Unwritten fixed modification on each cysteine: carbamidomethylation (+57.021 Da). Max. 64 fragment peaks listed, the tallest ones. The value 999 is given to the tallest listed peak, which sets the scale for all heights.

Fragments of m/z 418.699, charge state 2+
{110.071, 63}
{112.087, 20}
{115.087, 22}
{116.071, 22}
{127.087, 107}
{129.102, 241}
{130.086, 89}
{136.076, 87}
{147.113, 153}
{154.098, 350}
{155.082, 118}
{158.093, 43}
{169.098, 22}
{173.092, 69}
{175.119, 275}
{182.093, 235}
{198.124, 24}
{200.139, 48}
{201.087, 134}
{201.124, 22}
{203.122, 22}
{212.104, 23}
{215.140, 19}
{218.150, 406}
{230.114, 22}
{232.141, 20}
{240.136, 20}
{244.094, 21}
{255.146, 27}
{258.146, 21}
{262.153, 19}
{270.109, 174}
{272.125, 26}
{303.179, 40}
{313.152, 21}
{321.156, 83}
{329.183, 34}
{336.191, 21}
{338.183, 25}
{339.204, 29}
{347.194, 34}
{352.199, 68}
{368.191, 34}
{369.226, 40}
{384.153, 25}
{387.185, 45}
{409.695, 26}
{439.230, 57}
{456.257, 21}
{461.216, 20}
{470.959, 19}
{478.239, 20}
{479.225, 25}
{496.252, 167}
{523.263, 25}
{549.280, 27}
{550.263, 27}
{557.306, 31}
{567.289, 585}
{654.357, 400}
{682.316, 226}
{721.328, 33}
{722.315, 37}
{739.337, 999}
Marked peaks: 175.119 -> y1; 338.183 -> y2; 439.230 -> y3; 496.252 -> y4; 567.289 -> y5; 682.316 -> y6; 739.337 -> y7; 155.082 -> b2; 270.109 -> b3; 158.093 -> y1-NH3; 321.156 -> y2-NH3; 478.239 -> y4-H2O; 479.225 -> y4-NH3; 549.280 -> y5-H2O; 550.263 -> y5-NH3; 721.328 -> y7-H2O; 722.315 -> y7-NH3; 127.087 -> a2; 409.695 -> p-H2O++; 212.104 -> internal-AGT-H2O; 230.114 -> internal-AGT; 244.094 -> internal-GDA; 112.087 -> immonium R-NH3; 136.076 -> immonium Y
Call: PGDAGTYR
Confidence: high
Formula: C35H53N11O13; Monoisotopic mass: 835.3824 Da; Explained intensity: 52%; Backbone bonds with an ion: 7 of 7; Species: Homo sapiens; Residues whose order the peaks leave open: none

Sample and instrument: Sample from Homo sapiens. Conditions of this sample: clinical group: histologically normal; time: adult; material: ovary; extract: SDS-PAGE gel protein fractionation; method: gel fractionation, LTQ Orbitrap Elite; fraction: 12. For digestion, trypsin was used. Precursor fragmentation: HCD.